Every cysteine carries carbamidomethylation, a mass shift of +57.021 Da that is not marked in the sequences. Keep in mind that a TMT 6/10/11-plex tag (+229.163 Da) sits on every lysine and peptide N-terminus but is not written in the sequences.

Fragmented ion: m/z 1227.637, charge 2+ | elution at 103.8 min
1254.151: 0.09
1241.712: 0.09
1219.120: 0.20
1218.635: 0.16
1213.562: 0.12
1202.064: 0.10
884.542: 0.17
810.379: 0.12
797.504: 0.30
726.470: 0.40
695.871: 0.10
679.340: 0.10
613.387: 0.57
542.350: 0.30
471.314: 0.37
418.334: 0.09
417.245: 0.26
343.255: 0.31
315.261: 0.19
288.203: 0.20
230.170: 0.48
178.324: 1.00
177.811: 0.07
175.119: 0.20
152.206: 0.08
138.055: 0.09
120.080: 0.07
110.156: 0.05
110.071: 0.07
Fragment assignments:
m/z 175.12: y1
m/z 288.20: y2
m/z 417.25: y3
m/z 679.34: y5
m/z 810.38: y6
m/z 1213.56: y9
m/z 343.26: b1
m/z 471.31: b2
m/z 542.35: b3
m/z 613.39: b4
m/z 726.47: b5
m/z 797.50: b6
m/z 884.54: b7
m/z 1241.71: b10
m/z 315.26: a1
m/z 1218.64: parent-H2O 2+
m/z 1219.12: parent-NH3 2+
m/z 120.08: F immonium
m/z 230.17: intact tag
Interpretation: LQAALASTQQFQQMFDELR, 0.99
Monoisotopic mass: 2453.2576 Da
Intensity explained: 73%
Bond coverage: 13 of 18
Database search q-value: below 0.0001
From protein: Microtubule-actin cross-linking factor 1, isoforms 1/2/3/4/5 (MACF1, Q9UPN3)
Protein's organism: Homo sapiens
Stretches of unproven order: T8-Q10, F11-Q13, F15-D16

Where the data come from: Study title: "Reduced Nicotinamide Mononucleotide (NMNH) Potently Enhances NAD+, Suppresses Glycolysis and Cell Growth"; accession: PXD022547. Material from Homo sapiens was analysed. Experimental condition: material: cultured cells. Digestion: trypsin. MS instrument: Orbitrap Fusion Lumos | fragmentation: HCD.